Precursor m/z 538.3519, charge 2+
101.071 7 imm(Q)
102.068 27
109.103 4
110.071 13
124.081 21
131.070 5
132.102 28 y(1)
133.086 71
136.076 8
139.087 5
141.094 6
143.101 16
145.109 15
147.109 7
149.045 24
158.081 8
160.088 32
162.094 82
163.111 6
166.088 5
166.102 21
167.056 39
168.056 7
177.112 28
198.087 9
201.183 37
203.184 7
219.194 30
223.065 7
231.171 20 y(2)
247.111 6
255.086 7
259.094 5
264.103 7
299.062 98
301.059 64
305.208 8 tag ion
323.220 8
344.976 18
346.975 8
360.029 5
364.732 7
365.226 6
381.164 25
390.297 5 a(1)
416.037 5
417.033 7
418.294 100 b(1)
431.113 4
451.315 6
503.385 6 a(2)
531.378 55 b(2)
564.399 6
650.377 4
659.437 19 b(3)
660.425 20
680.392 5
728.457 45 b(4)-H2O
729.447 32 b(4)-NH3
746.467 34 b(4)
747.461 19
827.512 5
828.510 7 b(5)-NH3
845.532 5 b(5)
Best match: [iTRAQ8plex]-LLQSVVI 0.98
Monoisotopic mass: 1074.6956 Da; Precursor mass error: -5.9 ppm; Intensity explained: 30%; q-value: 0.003; From protein: Prolargin (PRELP, P51888); Residues: 376-382; Species: Homo sapiens; Precursor neutral mass: 1074.689 Da

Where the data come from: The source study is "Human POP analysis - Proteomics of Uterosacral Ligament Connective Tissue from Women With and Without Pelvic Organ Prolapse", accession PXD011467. Organism: Homo sapiens. Cleavage enzyme: trypsin. Measured on Q Exactive.